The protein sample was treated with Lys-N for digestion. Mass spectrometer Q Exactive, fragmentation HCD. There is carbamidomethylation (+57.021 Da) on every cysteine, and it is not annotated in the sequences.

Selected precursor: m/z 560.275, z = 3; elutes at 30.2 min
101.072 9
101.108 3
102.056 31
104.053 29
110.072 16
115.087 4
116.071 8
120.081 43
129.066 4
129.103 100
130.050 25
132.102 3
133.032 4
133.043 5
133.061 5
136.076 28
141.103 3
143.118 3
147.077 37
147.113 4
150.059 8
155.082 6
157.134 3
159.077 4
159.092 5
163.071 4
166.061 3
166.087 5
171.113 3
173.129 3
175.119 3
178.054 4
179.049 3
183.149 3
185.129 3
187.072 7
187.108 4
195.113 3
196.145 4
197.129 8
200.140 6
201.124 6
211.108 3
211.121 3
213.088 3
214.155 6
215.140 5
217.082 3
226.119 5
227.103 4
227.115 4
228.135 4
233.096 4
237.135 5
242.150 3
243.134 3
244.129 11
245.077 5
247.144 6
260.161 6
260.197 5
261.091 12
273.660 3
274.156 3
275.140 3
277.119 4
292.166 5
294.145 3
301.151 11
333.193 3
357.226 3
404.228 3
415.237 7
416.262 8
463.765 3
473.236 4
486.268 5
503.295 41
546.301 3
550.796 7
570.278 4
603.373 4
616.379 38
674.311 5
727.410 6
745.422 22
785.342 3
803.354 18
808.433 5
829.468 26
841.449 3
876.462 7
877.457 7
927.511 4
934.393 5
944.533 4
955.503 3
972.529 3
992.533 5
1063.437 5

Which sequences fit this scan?
KTQDGSGEMELSRLQ
P(correct): 99%

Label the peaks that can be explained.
{"147.077": "y1", "260.161": "y2", "416.262": "y3", "503.295": "y4", "616.379": "y5", "745.422": "y6", "876.462": "y7", "473.236": "b4", "674.311": "b7", "803.354": "b8", "934.393": "b9", "1063.437": "b10", "129.066": "y1-H2O", "130.050": "y1-NH3", "242.150": "y2-H2O", "243.134": "y2-NH3", "486.268": "y4-NH3", "727.410": "y6-H2O", "785.342": "b8-H2O", "101.108": "a1", "357.226": "internal-LSR", "101.072": "imm. Q", "102.056": "imm. E", "104.053": "imm. M"}

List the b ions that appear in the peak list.
b4, b7, b8, b9 and b10.

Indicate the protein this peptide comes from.
cAMP-dependent protein kinase type II regulatory subunit (BOX15_Mlig011871g1, A0A267DR91), residues 298 to 312.

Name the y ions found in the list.
y1, y2, y3, y4, y5, y6 and y7.

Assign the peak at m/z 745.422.
The signal at m/z 745.422 is annotated y6: the last 6 residues (ELSRLQ), charge 1+.